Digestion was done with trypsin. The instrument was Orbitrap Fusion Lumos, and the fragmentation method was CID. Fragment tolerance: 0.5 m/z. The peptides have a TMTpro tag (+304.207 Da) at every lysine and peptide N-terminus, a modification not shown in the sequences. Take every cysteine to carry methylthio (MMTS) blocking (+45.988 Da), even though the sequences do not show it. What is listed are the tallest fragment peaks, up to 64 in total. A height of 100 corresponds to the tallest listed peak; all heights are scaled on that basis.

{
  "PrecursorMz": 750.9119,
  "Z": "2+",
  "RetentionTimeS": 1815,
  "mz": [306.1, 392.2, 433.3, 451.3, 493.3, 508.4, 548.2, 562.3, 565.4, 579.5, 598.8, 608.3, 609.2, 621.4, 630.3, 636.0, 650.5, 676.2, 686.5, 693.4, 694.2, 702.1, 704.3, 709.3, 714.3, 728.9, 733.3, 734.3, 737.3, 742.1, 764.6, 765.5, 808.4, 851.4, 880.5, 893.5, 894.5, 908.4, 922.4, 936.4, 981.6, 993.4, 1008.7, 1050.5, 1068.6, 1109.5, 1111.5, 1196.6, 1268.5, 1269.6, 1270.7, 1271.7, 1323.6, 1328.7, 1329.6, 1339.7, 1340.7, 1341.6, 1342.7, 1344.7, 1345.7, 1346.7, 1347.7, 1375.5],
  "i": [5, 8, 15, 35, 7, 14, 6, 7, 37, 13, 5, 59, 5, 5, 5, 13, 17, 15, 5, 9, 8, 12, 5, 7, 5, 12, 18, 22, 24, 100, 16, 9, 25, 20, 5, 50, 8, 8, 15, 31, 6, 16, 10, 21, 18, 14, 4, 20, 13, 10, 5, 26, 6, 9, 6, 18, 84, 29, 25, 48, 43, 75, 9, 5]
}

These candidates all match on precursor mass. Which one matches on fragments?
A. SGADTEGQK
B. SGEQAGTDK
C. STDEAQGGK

Final answer: C, STDEAQGGK.

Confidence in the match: 0.99
Peak labels: p-H2O++ at 742.1; b3 at 608.3; y6 at 893.5; y3 at 565.4; y1 at 451.3; b6 at 936.4; b5 at 808.4; b4 at 737.3; b8 at 1050.5; y5 at 764.6; b7 at 993.4; y1-H2O at 433.3; y8 at 1109.5; y2 at 508.4; y7 at 1008.7; y5 isotope at 765.5; y4 at 693.4; y6 isotope at 894.5; b1 at 392.2; a4 at 709.3; b2 at 493.3; b3 isotope at 609.2